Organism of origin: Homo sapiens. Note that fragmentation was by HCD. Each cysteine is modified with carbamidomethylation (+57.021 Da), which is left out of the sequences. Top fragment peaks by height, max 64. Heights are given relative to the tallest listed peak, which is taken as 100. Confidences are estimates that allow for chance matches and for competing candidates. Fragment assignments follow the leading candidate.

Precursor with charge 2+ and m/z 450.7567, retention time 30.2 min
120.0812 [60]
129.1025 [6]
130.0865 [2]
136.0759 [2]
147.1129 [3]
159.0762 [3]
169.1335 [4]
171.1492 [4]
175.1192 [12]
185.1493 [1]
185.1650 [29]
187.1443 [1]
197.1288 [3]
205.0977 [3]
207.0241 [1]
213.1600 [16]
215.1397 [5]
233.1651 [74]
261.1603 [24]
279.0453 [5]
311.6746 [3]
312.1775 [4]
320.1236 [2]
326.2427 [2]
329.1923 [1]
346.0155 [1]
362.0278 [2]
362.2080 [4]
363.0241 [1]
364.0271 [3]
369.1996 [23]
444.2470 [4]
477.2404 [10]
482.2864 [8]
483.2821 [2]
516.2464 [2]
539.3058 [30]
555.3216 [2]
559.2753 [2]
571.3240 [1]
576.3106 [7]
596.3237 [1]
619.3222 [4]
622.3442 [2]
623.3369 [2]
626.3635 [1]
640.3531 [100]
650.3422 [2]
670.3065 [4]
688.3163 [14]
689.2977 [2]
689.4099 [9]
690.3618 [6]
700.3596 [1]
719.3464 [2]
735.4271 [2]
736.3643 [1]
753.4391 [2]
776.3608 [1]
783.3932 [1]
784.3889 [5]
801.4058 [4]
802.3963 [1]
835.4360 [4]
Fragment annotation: 175.1192 y1, 312.1775 y2, 369.1996 y3, 482.2864 y4, 539.3058 y5, 640.3531 y6, 753.4391 y7, 261.1603 b2, 362.2080 b3, 622.3442 y6-H2O, 311.6746 y6-H2O++, 735.4271 y7-H2O, 571.3240 b6-H2O, 233.1651 a2, 159.0762 internal-TG, 187.1443 internal-LT-CO, 197.1288 internal-LT-H2O, 215.1397 internal-LT, 120.0812 immonium F
Suggested sequence: FLTGLGHR
Confidence: almost certain
Formula: C41H65N13O10
Calculated monoisotopic mass: 899.4977 Da
Error: +1.2 ppm
Backbone bonds with an ion: 7 of 7
Source protein: Beta-defensin 1 (DEFB1, P60022)
Protein's organism: Homo sapiens
Precursor neutral mass: 899.499 Da
Order not fixed by the main ion series: none